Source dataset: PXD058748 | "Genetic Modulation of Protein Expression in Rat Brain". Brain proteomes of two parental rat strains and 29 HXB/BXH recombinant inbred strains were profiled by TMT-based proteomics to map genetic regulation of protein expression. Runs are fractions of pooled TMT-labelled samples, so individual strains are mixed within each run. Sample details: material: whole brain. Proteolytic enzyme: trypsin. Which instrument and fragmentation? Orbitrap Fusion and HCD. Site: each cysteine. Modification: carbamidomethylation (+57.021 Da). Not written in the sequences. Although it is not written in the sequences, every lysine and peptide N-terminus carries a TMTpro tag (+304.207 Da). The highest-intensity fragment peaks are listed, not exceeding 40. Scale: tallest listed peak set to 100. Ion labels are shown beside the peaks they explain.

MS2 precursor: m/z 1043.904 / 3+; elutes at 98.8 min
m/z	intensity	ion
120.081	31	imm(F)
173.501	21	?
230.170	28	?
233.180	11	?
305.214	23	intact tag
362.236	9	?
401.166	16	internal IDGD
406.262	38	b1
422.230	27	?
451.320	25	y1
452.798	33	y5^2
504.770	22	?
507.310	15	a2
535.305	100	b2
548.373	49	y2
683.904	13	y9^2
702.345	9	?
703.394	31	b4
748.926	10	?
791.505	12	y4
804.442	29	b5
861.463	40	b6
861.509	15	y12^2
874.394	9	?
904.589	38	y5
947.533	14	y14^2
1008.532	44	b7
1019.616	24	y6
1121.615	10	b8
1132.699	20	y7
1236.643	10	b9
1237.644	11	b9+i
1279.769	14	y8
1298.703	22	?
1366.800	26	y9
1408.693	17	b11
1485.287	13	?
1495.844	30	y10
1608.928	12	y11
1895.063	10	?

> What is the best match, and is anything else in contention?
TEPATGFIDGDLIESFLDISRPK
How sure: 99%
Also possible: -